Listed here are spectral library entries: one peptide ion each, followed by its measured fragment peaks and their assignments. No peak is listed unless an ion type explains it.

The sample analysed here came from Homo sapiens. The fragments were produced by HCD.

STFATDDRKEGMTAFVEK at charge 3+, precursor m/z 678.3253
120.081/100 [immonium F],
129.102/17 [y(1)-H2O],
130.086/11 [y(1)-NH3],
147.112/13 [y(1)],
161.092/22 [a(2)],
171.076/9 [b(2)-H2O],
189.087/18 [b(2)],
191.117/17 [internal FA-CO],
219.113/13 [internal FA],
258.144/33 [y(2)-H2O],
276.156/15 [y(2)],
318.144/36 [b(3)-H2O],
320.160/8 [internal TFA],
336.154/6 [b(3)],
375.223/11 [y(3)],
522.291/9 [y(4)],
593.329/6 [y(5)],
615.635/6 [y(16)^3],
648.344/11 [y(11)^2],
694.378/6 [y(6)],
705.857/28 [y(12)^2],
763.368/7 [y(13)^2],
804.889/5 [y(14)-H2O^2],
813.890/25 [y(14)^2],
840.411/7 [y(15)-H2O^2],
849.411/31 [y(15)^2],
913.939/5 [y(16)-H2O^2],
922.944/29 [y(16)^2]
Certainty: near certain